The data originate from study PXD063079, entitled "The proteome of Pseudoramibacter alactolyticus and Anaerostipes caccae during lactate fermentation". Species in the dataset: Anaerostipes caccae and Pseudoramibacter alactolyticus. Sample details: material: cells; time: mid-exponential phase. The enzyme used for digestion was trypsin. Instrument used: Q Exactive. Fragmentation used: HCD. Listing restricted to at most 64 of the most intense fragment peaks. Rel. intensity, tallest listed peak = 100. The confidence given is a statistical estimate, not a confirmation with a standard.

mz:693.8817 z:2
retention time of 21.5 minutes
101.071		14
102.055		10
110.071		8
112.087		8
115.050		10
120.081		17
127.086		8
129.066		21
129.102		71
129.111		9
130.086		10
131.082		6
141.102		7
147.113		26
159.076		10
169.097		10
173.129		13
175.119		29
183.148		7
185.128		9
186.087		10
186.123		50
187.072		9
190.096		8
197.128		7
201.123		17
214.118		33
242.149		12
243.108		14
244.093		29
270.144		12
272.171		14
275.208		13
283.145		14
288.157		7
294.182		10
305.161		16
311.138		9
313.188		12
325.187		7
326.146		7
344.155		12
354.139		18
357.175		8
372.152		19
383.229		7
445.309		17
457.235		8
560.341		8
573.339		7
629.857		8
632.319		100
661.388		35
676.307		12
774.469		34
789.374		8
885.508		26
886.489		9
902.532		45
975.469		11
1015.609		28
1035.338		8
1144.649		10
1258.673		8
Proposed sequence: GAGGEIQLTDGLKK
How sure: firm, 99%
PTMs: none
Theoretical neutral mass: 1385.7514 Da
Explained intensity: 46%
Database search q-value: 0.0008
Residues whose order the peaks leave open: G1-A2, G11-L12
Identified fragments: 147.113 [y1], 275.208 [y2], 445.309 [y4], 560.341 [y5], 661.388 [y6], 774.469 [y7], 902.532 [y8], 1015.609 [y9], 1144.649 [y10], 629.857 [y12(2+)], 129.066 [b2], 186.087 [b3], 243.108 [b4], 372.152 [b5], 129.102 [y1-H2O], 130.086 [y1-NH3], 885.508 [y8-NH3], 354.139 [b5-H2O], 101.071 [a2], 344.155 [a5], 244.093 [GGE internal], 357.175 [GGEI internal], 102.055 [E immonium]